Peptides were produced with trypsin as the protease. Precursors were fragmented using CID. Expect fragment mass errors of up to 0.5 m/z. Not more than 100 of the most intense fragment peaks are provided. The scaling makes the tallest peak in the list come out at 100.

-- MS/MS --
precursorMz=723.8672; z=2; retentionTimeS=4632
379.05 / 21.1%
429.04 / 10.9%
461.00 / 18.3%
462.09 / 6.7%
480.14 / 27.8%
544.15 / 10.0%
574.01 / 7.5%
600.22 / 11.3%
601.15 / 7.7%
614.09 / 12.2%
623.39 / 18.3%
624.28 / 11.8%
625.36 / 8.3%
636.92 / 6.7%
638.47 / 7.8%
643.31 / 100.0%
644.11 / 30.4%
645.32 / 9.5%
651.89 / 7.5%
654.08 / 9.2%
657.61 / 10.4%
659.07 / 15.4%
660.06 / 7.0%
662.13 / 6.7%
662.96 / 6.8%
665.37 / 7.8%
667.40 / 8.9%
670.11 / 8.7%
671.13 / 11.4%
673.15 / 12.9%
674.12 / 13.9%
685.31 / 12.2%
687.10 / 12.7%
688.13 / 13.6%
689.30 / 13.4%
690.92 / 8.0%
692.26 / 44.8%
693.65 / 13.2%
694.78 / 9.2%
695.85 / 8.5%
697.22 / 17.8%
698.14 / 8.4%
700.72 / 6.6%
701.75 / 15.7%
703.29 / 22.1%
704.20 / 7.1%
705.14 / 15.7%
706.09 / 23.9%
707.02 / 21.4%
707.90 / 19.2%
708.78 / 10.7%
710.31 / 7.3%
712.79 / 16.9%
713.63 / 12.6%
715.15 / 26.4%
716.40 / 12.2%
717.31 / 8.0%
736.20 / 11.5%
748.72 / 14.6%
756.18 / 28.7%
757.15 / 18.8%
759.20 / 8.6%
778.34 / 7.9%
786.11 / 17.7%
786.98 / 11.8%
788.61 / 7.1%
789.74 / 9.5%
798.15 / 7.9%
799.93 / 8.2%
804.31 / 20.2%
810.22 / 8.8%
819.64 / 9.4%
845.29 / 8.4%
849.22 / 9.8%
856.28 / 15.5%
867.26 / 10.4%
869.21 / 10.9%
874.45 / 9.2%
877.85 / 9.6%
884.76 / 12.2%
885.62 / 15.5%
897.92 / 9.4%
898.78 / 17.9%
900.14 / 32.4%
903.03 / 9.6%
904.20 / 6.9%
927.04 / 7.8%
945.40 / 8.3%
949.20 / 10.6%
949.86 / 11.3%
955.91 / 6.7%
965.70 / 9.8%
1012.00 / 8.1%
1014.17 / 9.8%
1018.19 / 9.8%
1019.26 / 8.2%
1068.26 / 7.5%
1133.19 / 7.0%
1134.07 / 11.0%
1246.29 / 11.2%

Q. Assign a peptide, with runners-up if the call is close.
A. {"VTLDDFIYTGFR": 0.99}

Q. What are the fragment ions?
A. y3 = 379.05; b4 = 429.04; y4 = 480.14; b5 = 544.15; y5 = 643.31; y5 isotope = 644.11; y11-H2O++ = 665.37; b6-H2O = 673.15; y6 = 756.18; b7 = 804.31; b9 = 1068.26

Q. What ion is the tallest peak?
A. It is y5 at m/z 643.31: the last 5 residues (YTGFR), charge 1+.

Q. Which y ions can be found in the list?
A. y3, y4, y5 and y6.